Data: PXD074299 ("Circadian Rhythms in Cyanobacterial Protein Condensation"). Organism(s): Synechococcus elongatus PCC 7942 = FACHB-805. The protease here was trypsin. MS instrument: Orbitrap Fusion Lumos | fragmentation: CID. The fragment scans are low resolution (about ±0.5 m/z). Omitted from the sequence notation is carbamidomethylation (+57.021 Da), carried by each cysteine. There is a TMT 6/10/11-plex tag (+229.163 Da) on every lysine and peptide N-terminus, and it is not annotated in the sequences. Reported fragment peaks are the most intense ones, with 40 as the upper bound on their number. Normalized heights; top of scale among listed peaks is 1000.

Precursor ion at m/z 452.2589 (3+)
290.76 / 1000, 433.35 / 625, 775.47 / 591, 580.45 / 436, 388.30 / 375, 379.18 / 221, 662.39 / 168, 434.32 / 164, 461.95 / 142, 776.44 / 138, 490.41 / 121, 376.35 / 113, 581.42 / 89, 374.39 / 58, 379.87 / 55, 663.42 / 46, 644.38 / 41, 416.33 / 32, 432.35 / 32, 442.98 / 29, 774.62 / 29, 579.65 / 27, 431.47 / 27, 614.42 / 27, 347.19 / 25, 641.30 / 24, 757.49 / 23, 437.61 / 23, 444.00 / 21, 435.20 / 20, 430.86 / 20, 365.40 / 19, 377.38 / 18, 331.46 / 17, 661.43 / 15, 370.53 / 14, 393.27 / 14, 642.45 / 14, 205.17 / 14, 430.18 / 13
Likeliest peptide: SEDTIFGK
ID confidence: 99%
Mods: only the fixed ones
Chemical formula: C55[13C]8H101N11[15N]2O19
Bonds covered: 4 of 7
Precursor neutral mass: 1353.755 Da
Ion assignments: y3++ = 290.76, y2 = 433.35, b5 = 775.47, y3 = 580.45, b5++ = 388.30, b5-H2O++ = 379.18, b4 = 662.39, y2 M+1 = 434.32, b6++ = 461.95, b5 M+1 = 776.44, b7++ = 490.41, y1 = 376.35, y3 M+1 = 581.42, b4 M+1 = 663.42, b4-H2O = 644.38, y2-NH3 = 416.33, y4++ = 347.19, b5-H2O = 757.49, y1 M+1 = 377.38